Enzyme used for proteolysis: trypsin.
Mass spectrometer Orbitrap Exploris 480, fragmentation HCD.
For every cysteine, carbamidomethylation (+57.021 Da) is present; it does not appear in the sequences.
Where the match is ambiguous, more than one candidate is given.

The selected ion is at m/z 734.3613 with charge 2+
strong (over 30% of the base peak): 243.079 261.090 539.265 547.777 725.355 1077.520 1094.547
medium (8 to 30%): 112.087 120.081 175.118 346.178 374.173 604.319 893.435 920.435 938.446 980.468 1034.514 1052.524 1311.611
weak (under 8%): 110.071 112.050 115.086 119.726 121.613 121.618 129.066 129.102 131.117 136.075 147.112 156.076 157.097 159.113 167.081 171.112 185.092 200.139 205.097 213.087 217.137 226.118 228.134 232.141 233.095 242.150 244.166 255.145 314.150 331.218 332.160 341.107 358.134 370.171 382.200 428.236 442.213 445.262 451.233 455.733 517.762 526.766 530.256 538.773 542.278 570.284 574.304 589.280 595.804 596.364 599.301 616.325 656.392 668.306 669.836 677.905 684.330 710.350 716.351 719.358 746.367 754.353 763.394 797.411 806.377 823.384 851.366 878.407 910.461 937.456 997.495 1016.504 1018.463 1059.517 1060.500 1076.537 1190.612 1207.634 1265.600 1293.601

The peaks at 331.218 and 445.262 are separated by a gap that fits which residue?
The interval measures 114.044 and matches asparagine (N), residue mass 114.043.

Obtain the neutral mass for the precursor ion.
1466.708 Da = 2 × (m/z − 1.00728).

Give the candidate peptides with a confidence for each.
(+42.01)-SMIPSFFGNNRR [very high]

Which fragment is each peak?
{"112.087": "immonium R-NH3", "120.081": "immonium F", "157.097": "int. PS-CO", "167.081": "int. PS-H2O", "175.118": "y1", "185.092": "int. PS", "205.097": "int. FG", "233.095": "a2", "243.079": "b2-H2O", "261.090": "b2", "314.150": "int. PSF-H2O", "331.218": "y2", "332.160": "int. PSF", "346.178": "a3", "374.173": "b3", "382.200": "y6^2", "428.236": "y3-NH3", "442.213": "int. GNNR", "445.262": "y3", "455.733": "y7^2", "538.773": "y9-H2O^2", "539.265": "y9-NH3^2", "542.278": "y4-NH3", "547.777": "y9^2", "595.804": "y10-NH3^2", "599.301": "y5-NH3", "604.319": "y10^2", "616.325": "y5", "669.836": "y11^2", "725.355": "p-H2O^2", "746.367": "y6-NH3", "763.394": "y6", "893.435": "y7-NH3", "910.461": "y7", "980.468": "y8-NH3", "997.495": "y8", "1076.537": "y9-H2O", "1077.520": "y9-NH3", "1094.547": "y9", "1190.612": "y10-NH3", "1207.634": "y10", "1265.600": "a11", "1293.601": "b11"}

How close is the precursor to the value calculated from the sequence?
Theory gives m/z 734.3617; the error is then -0.6 ppm.

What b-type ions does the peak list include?
b2, b3 and b11.

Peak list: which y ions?
y1, y2, y3, y5, y6, y7, y8, y9, y10 and y11.

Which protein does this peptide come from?
(rape) hypothetical protein (BnaA05g12540D, A0A078I5S5, Brassica napus), residues 2 to 13 (other genes whose proteins hold it: 4).